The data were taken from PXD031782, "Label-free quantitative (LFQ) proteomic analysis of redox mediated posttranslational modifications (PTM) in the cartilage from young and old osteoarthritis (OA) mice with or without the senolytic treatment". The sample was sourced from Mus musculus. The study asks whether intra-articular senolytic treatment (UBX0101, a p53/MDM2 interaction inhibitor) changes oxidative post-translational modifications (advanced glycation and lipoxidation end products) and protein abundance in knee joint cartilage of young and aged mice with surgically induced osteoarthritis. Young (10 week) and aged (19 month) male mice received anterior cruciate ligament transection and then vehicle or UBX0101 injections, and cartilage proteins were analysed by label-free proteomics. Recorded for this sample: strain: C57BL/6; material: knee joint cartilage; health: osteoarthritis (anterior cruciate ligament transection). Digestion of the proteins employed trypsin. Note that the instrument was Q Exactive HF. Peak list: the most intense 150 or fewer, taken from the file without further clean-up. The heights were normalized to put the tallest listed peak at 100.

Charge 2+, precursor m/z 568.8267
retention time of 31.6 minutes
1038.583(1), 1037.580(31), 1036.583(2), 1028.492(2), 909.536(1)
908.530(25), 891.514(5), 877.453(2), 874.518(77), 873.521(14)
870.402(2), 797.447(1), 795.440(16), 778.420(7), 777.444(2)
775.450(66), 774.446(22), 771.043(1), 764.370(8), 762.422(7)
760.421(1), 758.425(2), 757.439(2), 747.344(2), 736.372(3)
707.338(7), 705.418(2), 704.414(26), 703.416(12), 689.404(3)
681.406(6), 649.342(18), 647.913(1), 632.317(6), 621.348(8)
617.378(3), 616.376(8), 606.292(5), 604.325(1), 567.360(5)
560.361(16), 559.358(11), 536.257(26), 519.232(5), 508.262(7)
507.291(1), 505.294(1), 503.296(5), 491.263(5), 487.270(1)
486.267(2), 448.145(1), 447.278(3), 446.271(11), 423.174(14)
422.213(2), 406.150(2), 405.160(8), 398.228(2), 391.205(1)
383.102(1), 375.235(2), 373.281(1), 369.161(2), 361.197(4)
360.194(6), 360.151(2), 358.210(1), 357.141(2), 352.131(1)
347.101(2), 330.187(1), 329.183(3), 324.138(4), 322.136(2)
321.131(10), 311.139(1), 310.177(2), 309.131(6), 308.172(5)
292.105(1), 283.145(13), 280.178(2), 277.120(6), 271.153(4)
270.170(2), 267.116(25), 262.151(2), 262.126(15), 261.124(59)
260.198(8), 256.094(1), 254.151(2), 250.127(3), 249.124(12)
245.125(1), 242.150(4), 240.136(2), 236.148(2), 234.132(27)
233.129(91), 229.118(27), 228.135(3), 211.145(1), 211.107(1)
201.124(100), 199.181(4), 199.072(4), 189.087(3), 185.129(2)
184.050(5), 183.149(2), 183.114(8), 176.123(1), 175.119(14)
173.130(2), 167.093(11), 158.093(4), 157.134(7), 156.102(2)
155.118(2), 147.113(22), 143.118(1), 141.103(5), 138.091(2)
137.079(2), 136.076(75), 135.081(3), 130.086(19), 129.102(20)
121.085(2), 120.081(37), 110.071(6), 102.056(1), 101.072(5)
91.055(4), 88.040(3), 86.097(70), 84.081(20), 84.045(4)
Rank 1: DLLNNH[Carbamidomethyl]ILK, 75%; or other, 25%
Annotation:
m/z 201.124: a2
m/z 86.097: Imm-L/I
m/z 229.118: b2
m/z 536.257: int. LNNH[Carbamidomethyl]
m/z 908.530: y7
m/z 147.113: y1
m/z 84.081: Imm-K-NH3
m/z 129.102: y1-H2O
m/z 130.086: y1-NH3
m/z 795.440: y6
m/z 423.174: int. NNH[Carbamidomethyl]
m/z 260.198: y2
m/z 764.370: b6
m/z 778.420: y6-NH3
m/z 681.406: y5
m/z 110.071: Imm-H
m/z 891.514: y7-NH3
m/z 88.040: a1
m/z 736.372: a6
m/z 422.213: int. NH[Carbamidomethyl]I
m/z 747.344: b6-NH3
m/z 398.228: y6(2+)
m/z 877.453: b7
m/z 373.281: y3
m/z 909.536: y7+i
m/z 211.107: b2-H2O